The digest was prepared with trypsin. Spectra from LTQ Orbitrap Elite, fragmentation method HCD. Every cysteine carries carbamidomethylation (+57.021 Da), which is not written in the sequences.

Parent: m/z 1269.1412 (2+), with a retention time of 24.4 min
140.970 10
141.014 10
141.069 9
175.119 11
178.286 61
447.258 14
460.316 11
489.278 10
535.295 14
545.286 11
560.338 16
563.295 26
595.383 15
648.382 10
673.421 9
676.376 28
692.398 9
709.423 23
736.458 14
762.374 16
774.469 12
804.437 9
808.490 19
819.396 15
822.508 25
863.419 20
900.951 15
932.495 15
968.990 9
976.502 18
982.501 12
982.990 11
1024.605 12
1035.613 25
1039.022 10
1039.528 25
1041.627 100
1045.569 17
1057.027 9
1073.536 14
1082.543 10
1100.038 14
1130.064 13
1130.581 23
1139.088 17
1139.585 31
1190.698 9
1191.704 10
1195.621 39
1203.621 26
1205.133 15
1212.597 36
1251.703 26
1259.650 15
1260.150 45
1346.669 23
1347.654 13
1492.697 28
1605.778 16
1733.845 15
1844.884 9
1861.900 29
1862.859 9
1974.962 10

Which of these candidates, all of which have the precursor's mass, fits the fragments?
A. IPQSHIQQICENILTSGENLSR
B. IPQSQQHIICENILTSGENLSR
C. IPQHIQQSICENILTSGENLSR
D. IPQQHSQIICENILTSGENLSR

Candidate A, IPQSHIQQICENILTSGENLSR. b and y ions that find a matching peak: 18 for A, 13 for B, 12 for C and 13 for D.

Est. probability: 99%
Peak identities: 175.119 [y1], 489.278 [y4], 535.295 [a5], 545.286 [b5-H2O], 563.295 [b5], 648.382 [a6], 676.376 [b6], 762.374 [y7], 804.437 [b7], 863.419 [y8], 932.495 [b8], 976.502 [y9], 1045.569 [b9], 1100.038 [y19++], 1130.064 [b20-NH3++], 1203.621 [y11], 1212.597 [y21++], 1260.150 [p-H2O++], 1492.697 [y13], 1605.778 [y14], 1733.845 [y15], 1844.884 [y16-NH3], 1861.900 [y16], 1974.962 [y17]